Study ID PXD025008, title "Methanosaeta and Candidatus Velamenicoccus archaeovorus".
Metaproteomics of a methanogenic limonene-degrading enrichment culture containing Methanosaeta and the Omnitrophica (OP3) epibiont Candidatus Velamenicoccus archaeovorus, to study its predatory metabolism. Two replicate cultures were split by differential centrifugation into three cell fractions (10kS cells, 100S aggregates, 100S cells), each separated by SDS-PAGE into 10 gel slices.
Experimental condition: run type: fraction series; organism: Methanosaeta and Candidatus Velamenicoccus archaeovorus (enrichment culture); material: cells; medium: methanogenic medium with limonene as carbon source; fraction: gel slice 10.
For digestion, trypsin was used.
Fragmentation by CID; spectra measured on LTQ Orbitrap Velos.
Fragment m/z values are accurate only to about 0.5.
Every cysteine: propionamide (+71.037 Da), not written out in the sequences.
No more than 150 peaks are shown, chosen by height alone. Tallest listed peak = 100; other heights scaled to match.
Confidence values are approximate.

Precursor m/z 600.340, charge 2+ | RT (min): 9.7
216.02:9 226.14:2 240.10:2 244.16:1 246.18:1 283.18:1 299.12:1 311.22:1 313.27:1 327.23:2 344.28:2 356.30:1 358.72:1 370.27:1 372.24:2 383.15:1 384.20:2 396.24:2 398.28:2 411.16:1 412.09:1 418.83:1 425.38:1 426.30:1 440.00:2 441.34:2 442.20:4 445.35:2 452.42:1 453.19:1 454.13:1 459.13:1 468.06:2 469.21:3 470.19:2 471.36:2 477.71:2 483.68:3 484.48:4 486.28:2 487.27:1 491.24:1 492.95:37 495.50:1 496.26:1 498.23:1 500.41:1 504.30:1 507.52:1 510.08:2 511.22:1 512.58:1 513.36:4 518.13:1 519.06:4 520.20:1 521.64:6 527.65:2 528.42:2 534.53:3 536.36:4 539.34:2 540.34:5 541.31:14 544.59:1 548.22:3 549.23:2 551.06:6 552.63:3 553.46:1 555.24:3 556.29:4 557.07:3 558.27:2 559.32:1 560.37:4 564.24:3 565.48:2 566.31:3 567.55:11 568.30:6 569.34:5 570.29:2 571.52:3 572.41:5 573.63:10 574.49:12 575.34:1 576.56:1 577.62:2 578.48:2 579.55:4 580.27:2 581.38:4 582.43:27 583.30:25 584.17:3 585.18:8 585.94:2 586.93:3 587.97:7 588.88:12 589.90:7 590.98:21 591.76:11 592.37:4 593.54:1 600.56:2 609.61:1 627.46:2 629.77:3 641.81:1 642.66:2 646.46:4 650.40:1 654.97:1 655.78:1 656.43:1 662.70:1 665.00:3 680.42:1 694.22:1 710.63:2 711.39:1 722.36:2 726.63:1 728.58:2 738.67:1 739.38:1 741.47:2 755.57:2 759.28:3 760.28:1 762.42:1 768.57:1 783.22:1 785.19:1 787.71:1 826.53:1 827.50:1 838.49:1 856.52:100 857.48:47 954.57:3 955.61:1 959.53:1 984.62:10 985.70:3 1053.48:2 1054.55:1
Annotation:
  445.35 y4
  573.63 y5 +Q
  856.52 y8 +PSV
  984.62 y9 +K
  492.95 y9 2+
  216.02 b2 +SQ
  344.28 b3 +K
  441.34 b4 +P
  627.46 b6 +SV
  755.57 b7 +Q
  954.57 b9 +AQ
  1053.48 b10 +V
  556.29 y5-NH3
  857.48 y8 isotope
  955.61 b9 isotope
  985.70 y9 isotope
  1054.55 b10 isotope
Proposed peptide: SQKPSVQAQVK
Confidence: 0.99
Not ruled out: none in contention
Modifications: none | Intensity explained: 37% | Backbone bonds with an ion: 7 of 10 | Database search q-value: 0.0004 | Precursor neutral mass: 1198.665 Da | Residues the ladder does not order: S1-Q2, S5-V6, A8-Q9